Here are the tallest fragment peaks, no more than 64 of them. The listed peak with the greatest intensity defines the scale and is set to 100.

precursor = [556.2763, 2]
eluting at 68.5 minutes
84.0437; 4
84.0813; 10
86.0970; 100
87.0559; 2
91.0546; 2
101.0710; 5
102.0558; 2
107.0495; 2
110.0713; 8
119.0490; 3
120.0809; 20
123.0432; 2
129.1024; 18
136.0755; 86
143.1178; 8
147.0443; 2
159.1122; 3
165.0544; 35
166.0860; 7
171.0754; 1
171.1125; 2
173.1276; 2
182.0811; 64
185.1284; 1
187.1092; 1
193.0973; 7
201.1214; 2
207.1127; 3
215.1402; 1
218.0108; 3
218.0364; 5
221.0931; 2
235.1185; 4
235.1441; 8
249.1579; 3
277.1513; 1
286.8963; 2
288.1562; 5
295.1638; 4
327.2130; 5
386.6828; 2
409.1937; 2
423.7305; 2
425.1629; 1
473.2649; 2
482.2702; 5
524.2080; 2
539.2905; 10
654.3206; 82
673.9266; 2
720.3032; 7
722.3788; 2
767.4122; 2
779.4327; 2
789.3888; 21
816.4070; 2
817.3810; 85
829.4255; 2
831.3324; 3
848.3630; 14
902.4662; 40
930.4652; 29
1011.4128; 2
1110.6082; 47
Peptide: GIRPDDYLY
Match probability: 0.99
Molecular formula: C51H74N12O16
Monoisotopic mass: 1110.5346 Da
Precursor error: +3.1 ppm
Bond coverage: 6 of 8
What each peak is:
  86.0970 immonium L/I
  136.0755 immonium Y
  817.3810 b(7)+
  654.3206 b(6)+
  182.0811 y(1)+
  902.4662 a(8)+
  930.4652 b(8)+
  789.3888 a(7)+
  539.2905 b(5)+
  143.1178 a(2)+
  482.2702 int IRPD
  327.2130 b(3)+
  295.1638 y(2)+
  171.1125 b(2)+
  409.1937 b(7)++
  277.1513 y(2)-H2O+

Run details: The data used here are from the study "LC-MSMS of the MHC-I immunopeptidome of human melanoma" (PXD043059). Biological source: Homo sapiens. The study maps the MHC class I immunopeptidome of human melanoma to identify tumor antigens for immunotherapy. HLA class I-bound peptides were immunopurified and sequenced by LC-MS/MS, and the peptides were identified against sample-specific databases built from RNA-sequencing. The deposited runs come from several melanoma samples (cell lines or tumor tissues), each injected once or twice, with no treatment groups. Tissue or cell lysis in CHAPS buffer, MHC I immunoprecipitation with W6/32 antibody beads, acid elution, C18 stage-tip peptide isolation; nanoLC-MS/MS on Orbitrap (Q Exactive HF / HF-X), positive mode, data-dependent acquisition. Recorded for this sample: extract: MHC class I immunoprecipitated peptides. No enzymatic digestion preceded the measurement of these peptides.